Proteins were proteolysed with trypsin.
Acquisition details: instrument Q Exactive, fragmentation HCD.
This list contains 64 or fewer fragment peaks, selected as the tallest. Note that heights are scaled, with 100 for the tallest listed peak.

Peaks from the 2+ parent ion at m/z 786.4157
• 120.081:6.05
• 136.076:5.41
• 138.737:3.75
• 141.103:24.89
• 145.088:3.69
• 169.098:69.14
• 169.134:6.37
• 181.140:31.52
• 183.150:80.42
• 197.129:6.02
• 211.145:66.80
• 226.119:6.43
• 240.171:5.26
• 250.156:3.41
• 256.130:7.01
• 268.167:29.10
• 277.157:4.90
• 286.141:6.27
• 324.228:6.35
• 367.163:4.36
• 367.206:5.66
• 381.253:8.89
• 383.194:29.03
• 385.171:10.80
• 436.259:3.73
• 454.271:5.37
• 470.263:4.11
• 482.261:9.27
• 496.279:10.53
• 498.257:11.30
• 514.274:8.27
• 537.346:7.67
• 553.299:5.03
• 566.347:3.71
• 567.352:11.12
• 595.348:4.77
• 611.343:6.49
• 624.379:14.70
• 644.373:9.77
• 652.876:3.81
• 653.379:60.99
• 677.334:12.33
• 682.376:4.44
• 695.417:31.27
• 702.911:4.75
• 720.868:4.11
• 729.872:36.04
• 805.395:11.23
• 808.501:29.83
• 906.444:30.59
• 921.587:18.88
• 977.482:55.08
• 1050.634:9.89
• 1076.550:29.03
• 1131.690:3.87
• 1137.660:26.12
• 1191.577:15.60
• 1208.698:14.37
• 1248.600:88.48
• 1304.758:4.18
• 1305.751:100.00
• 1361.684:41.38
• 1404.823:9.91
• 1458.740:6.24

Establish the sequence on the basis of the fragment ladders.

Precursor record: m/z 786.4157 | charge 2+ | neutral mass 1570.817 Da.

y series, C-terminal residue first, counted from water plus a proton (19.018):
y1 181.140: +162.122 = R(+6.02)
y? 367.206: +186.066 = a gap that may be W, or A + D, or E + G (this step gives no order)
y? 514.274: +147.068 = F
y? 677.334: +163.060 = Y
y? 805.395: +128.061 = Q
y? 906.444: +101.049 = T
y? 977.482: +71.038 = A
y? 1076.550: +99.068 = V
y? 1191.577: +115.027 = D
y? 1248.600: +57.023 = G
y? 1361.684: +113.084 = L/I
y? 1458.740: +97.056 = P
What remains between the final y ion and the whole peptide (MH+)? 113.08 = L/I

b series, read from the N-terminus, starting from a proton (1.007):
b2 211.145: +210.138 = a gap that may be L/I + P (this step gives no order)
b3 324.228: +113.083 = L/I
b4 381.253: +57.025 = G
b5 496.279: +115.026 = D
b6 595.348: +99.069 = V

Result: LPLGDVATQYF<186.066>R[Label:13C(6)], incomplete where a mass is shown. Leu and Ile weigh the same, so both are written L.

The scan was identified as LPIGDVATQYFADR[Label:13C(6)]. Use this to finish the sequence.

186.066: AD, 186.064 by calculation
The whole peptide comes to 1570.809 Da, against 1570.817 measured.

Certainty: confident
Ions assigned: {"y11": 1248.600, "a2": 183.150, "b2": 211.145, "y8": 977.482, "y12": 1361.684, "y13++": 729.872, "y1": 181.140, "y7": 906.444, "PIG internal": 268.167, "PIGD internal": 383.194, "y9": 1076.550, "y10": 1191.577, "y5": 677.334, "y6": 805.395, "a6": 567.352, "b5": 496.279, "PIGDV internal": 482.261, "b4": 381.253, "y4": 514.274, "b3": 324.228, "IGD internal": 286.141, "y13": 1458.740, "imm(F)": 120.081, "y3": 367.206, "imm(Y)": 136.076, "PIGDVA internal": 553.299, "b6": 595.348, "y13-H2O++": 720.868}